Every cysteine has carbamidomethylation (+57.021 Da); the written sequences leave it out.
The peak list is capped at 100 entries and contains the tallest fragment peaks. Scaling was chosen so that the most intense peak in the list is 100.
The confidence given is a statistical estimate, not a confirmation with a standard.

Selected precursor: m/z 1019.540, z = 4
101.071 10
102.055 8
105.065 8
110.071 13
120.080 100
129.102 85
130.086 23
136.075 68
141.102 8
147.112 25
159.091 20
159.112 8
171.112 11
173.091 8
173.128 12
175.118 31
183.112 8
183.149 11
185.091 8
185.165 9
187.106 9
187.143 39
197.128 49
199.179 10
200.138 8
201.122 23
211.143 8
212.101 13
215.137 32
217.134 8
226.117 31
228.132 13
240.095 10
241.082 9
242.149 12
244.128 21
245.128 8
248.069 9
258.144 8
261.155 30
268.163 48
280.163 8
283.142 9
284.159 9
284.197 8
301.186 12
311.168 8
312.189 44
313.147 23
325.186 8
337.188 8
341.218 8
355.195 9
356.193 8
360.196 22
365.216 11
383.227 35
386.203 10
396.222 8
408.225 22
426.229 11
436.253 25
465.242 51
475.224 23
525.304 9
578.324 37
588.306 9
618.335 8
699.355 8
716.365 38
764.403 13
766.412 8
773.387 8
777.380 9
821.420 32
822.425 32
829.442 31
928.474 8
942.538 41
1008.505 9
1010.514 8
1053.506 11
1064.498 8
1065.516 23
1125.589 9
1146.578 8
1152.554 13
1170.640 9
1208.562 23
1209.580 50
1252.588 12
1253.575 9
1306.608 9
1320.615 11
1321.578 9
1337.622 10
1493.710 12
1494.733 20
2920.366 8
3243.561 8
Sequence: LEAIKRDFGSFDKFKEKLTAASVGVQGSGWGWLGFNK at M+1 (prob. 45%) or LEAIKRDFGSFDKFKEKLTAASVGVQ(+0.98)GSGWGWLGFNK (prob. 45%)
Protein: Superoxide dismutase [Mn], mitochondrial (SOD2, P04179) | Protein's organism: Homo sapiens | Measured neutral mass: 4074.131 Da (M+1 peak)
Explained peaks for the leading candidate: {"147.11": "y1", "261.16": "y2", "408.23": "y3", "465.24": "y4", "578.32": "y5", "764.40": "y6", "821.42": "y7", "1208.56": "y11", "1146.58": "y22(2+)", "325.19": "b8(3+)", "129.10": "y1-18", "130.09": "y1-17", "244.13": "y2-17", "215.14": "a2", "258.14": "internal ASV", "101.07": "Imm-Q", "102.06": "Imm-E", "120.08": "Imm-F", "159.09": "Imm-W", "822.43": "y7 isotope"}

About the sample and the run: In terms of species, the sample is from Homo sapiens. Experimental condition: material: primary fibroblasts; treatment: interleukin 1-beta; extract: cytoplasmic fraction; method: Q Exactive, data-dependent, label-free. Method used for fragmentation: HCD.